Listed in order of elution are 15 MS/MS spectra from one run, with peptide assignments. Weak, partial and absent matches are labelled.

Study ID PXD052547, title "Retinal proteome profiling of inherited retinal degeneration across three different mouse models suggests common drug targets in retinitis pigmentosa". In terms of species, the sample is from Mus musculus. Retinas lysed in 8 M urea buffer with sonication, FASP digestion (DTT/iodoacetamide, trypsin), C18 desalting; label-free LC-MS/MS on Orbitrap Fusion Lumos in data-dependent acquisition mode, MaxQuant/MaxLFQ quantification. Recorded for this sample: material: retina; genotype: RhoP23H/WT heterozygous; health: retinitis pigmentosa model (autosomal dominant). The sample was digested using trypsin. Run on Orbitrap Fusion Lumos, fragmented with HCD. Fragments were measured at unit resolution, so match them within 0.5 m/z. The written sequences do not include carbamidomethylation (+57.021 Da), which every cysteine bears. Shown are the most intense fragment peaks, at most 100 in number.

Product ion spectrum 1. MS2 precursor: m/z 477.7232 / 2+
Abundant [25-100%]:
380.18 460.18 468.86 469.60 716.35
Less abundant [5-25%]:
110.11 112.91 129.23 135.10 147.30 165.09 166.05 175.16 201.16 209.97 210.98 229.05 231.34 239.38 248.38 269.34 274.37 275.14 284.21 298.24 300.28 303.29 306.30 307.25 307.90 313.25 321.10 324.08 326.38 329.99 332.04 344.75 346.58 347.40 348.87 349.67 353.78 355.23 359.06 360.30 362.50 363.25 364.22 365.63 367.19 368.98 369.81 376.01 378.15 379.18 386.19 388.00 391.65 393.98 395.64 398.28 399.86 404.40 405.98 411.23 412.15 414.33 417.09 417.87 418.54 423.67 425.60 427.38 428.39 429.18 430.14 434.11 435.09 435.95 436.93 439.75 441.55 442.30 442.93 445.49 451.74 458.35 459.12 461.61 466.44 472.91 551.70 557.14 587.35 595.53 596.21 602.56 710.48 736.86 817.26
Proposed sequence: not identified

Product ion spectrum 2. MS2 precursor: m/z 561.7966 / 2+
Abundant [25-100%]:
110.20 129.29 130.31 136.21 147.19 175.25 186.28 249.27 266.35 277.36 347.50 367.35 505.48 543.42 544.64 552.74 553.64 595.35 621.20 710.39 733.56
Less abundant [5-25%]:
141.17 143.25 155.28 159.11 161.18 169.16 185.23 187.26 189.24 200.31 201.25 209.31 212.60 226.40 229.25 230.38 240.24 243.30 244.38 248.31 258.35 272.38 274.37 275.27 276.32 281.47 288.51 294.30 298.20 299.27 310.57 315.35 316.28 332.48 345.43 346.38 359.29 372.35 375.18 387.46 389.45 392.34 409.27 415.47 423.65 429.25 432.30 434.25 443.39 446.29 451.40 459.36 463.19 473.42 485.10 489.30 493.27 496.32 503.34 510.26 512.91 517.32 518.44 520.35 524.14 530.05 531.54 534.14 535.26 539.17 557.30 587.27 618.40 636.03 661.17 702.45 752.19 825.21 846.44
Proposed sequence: IYIDDNNKK (very likely, 90%)
Order taken from the database: I1-Y2
Peak annotations:
y1: 147.19
y2: 275.27
y3: 389.45
y4: 503.34
y5: 618.40
y6: 733.56
b2: 277.36
b4: 505.48
y1-H2O: 129.29
a2: 249.27
b3-H2O or y3-NH3: 372.35
precursor-H2O(2+): 552.74
imm Y: 136.21

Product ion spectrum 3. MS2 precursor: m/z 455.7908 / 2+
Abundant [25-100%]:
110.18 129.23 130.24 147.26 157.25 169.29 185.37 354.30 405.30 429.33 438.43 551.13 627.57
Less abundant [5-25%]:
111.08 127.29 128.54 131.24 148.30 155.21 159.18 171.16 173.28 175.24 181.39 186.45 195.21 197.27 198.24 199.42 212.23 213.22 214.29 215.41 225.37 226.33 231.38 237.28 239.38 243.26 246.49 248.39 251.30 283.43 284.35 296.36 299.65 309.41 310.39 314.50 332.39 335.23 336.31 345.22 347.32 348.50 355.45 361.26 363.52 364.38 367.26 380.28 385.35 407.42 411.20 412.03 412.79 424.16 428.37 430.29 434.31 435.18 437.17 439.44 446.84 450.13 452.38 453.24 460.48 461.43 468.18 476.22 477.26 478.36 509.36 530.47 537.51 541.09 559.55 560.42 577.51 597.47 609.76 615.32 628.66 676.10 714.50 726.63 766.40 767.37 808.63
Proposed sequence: ALVPTPGKK (very likely, 85%)
Order taken from the database: A1-L2, G7-K8
Peak annotations:
y1: 147.26
y3: 332.39
y4: 429.33
y5: 530.47
y6: 627.57
y7: 726.63
b2: 185.37
b3: 284.35
y1-H2O: 129.23
a2: 157.25
precursor-H2O(2+): 446.84
y4 isotope: 430.29
y6 isotope: 628.66

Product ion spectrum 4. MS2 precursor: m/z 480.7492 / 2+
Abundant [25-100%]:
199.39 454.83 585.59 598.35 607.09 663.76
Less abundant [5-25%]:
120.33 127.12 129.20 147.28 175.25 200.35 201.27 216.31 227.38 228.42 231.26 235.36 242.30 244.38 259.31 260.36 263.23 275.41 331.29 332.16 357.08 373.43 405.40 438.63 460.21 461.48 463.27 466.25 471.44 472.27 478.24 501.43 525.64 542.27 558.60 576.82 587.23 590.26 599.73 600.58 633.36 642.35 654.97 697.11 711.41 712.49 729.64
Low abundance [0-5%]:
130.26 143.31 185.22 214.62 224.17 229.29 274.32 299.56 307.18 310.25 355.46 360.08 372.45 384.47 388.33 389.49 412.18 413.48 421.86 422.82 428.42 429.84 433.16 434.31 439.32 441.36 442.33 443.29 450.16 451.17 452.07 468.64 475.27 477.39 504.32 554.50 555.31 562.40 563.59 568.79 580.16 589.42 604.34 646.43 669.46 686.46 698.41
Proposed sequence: unassigned

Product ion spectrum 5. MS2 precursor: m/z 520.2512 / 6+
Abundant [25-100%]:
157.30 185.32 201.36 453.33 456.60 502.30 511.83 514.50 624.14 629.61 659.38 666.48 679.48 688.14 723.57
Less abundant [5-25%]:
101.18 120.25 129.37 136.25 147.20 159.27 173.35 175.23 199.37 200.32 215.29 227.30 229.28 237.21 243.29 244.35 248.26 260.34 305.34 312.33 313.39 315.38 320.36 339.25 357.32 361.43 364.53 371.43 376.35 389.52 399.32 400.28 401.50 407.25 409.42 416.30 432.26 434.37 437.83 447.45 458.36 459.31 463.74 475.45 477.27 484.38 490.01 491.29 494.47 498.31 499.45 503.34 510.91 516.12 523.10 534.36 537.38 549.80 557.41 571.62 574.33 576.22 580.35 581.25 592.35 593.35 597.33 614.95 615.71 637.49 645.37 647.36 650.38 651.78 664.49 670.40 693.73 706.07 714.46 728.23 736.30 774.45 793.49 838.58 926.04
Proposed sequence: no peptide assigned

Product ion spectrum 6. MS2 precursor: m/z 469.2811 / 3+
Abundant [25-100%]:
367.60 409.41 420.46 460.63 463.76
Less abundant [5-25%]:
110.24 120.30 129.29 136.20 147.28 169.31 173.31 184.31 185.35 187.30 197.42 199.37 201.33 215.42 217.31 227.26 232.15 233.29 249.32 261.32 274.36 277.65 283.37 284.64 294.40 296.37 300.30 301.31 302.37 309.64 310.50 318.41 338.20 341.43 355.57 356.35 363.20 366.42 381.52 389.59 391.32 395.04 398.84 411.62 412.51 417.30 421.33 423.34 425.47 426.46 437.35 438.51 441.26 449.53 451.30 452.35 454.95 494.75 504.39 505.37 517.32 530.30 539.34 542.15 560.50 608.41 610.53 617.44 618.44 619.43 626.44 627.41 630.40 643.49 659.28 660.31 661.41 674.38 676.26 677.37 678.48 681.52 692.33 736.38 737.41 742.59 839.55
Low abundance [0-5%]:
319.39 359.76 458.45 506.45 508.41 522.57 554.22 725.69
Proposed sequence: unassigned

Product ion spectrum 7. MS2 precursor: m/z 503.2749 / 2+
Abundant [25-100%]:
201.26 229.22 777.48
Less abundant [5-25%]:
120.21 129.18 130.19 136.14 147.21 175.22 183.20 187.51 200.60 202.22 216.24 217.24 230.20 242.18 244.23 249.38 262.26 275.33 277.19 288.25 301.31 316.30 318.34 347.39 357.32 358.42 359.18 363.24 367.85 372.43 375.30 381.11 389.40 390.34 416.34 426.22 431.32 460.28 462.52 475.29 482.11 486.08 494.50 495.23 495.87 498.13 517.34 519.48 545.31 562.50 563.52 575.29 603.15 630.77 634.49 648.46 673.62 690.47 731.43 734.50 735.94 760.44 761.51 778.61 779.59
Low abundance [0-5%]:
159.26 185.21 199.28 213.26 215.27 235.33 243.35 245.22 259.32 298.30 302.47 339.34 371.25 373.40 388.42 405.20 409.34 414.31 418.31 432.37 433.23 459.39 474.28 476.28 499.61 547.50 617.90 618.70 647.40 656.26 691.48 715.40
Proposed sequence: EVEKMNKK (very likely, 90%)
Order taken from the database: E1-V2, K4-M5
Peak annotations:
y1: 147.21
y2: 275.33
y3: 389.40
y5: 648.46
y6: 777.48
b2: 229.22
b6: 731.43
y1-H2O: 129.18
y6-NH3: 760.44
a2: 201.26
precursor-H2O(2+): 494.50
y6-NH3 isotope: 761.51
y6 isotope: 778.61

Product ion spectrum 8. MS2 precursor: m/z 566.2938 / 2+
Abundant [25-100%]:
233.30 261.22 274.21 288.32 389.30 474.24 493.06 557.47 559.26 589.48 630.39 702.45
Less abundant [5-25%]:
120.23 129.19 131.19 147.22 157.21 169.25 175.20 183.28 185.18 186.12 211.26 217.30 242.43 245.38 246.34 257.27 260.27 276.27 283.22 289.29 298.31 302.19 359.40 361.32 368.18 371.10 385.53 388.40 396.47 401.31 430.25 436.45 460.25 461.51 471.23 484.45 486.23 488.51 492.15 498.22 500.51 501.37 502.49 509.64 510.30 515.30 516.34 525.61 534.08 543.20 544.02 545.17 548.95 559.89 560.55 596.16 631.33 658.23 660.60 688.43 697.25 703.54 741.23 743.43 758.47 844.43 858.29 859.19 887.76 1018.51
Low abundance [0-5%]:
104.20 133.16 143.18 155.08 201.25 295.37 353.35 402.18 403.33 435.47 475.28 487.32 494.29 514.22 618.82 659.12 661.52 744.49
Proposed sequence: ICDIAAELAR (near certain, 99%)
Order taken from the database: L8-A9
Peak annotations:
y1: 175.20
y3: 359.40
y4: 488.51
y5: 559.26
y6: 630.39
y7: 743.43
y9: 1018.51
b2: 274.21
b3: 389.30
b4: 502.49
y1-H2O: 157.21
b3-H2O: 371.10
a3: 361.32
a4: 474.24
precursor-H2O(2+): 557.47
y6 isotope: 631.33
y7 isotope: 744.49

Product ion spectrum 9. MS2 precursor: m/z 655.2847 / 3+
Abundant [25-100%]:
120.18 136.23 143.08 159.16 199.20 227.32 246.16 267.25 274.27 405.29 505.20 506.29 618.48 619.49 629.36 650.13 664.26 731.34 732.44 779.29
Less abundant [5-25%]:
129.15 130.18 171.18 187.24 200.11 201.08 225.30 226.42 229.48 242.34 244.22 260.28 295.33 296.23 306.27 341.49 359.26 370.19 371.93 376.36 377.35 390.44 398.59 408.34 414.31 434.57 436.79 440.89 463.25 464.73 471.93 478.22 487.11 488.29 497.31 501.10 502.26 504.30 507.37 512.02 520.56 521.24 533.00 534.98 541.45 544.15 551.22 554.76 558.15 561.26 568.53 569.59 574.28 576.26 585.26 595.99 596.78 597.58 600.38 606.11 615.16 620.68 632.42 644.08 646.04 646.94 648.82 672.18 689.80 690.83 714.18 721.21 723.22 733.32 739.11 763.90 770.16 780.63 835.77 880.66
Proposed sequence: SSCCGMLEDGKKFDSSR (very likely, 90%)
Order taken from the database: S1-R17
Peak annotations:
b8(2+) or y8(2+): 463.25
y9(2+) or b9(2+): 520.56
imm F: 120.18

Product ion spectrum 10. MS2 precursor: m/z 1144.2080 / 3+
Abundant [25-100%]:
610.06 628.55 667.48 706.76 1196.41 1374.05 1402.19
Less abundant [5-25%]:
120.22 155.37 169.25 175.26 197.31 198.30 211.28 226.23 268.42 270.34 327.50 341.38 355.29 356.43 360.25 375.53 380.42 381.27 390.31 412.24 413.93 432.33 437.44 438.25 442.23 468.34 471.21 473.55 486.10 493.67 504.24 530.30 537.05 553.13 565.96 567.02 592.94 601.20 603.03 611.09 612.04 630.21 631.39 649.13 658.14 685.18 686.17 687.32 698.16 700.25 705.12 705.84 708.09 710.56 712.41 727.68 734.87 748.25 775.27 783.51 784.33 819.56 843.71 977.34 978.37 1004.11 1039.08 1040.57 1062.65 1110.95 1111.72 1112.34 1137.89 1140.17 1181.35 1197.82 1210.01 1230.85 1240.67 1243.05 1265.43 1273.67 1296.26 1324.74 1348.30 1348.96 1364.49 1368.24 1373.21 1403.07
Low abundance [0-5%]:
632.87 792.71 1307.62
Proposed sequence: no peptide assigned

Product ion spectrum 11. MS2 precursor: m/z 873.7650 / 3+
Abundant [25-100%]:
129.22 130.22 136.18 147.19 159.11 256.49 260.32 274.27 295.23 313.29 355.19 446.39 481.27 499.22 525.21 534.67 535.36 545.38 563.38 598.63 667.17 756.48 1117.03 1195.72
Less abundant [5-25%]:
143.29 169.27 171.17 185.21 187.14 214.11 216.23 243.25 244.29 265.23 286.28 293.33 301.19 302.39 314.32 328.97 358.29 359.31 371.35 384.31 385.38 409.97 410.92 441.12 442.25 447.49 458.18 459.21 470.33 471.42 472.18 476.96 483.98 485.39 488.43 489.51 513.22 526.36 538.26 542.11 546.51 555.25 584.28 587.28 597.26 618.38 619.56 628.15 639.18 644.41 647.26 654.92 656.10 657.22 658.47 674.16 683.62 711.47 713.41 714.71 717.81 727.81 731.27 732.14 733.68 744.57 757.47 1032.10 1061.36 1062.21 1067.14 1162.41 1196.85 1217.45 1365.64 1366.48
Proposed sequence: SVPSQPQESTNVGLYEGDWVWLK (near certain, 99%)
Order taken from the database: S1-V2, P3-S4, P6-V12, Y15-W19
Peak annotations:
y1: 147.19
y2: 260.32
y3: 446.39
y4: 545.38
y9: 1195.72
y10(2+): 654.92
y11(2+): 683.62
y18(2+): 1061.36
y21(2+): 1217.45
b2: 187.14
b4: 371.35
b12(2+): 628.15
y1-H2O: 129.22
y2-NH3: 243.25
b5-H2O: 481.27
imm Y: 136.18
imm W: 159.11
y3 isotope: 447.49
y4 isotope: 546.51
y9 isotope: 1196.85

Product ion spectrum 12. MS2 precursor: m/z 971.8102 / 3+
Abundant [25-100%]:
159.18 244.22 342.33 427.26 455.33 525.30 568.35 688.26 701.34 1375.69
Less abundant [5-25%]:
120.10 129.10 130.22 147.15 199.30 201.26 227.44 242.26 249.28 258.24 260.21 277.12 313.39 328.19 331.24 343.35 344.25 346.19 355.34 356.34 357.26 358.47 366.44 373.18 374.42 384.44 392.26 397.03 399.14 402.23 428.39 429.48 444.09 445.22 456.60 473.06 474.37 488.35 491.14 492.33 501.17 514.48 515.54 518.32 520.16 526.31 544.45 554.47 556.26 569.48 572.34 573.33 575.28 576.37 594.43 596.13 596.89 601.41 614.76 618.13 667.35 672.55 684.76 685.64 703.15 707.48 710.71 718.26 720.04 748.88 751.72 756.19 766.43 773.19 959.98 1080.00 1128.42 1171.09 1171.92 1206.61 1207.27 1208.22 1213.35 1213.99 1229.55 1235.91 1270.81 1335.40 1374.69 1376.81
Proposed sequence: none found

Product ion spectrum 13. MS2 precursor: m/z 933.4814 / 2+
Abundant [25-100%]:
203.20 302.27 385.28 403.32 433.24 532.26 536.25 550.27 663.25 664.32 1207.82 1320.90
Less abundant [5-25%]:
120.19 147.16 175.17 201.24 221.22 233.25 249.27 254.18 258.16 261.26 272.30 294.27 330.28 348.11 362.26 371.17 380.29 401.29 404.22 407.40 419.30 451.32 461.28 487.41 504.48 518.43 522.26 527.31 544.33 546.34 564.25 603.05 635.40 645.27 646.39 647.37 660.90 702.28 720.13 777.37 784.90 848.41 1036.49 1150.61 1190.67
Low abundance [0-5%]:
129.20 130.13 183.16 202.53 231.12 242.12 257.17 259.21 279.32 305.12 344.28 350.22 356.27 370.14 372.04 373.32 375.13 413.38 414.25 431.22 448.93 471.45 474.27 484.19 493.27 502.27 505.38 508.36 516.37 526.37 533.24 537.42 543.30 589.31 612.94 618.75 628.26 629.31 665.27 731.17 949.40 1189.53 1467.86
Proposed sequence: not identified

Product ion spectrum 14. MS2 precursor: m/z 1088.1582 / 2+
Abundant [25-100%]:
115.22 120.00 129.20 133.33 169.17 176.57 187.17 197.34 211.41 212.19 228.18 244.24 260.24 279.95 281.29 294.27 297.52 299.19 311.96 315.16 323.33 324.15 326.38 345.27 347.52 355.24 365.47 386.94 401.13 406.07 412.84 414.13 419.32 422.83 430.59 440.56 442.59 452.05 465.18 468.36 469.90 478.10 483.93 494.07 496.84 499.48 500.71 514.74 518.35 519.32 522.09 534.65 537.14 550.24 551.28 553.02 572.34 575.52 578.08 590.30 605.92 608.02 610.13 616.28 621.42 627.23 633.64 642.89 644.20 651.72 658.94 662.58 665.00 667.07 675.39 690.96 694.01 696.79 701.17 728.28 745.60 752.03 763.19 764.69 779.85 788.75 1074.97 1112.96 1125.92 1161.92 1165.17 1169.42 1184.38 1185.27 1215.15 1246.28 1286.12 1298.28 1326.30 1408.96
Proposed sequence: no peptide assigned

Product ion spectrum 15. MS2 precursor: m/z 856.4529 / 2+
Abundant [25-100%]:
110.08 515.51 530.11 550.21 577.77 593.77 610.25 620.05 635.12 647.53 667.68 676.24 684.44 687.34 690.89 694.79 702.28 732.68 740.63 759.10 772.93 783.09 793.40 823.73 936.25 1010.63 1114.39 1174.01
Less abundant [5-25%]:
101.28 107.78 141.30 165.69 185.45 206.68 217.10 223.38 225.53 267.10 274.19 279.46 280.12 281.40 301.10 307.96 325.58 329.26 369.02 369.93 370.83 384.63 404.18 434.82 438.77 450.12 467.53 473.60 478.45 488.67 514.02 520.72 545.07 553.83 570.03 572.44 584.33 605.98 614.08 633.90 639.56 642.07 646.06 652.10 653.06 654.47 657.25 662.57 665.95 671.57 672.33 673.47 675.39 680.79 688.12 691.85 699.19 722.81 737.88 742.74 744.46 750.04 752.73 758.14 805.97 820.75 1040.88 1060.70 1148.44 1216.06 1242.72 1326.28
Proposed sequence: unidentified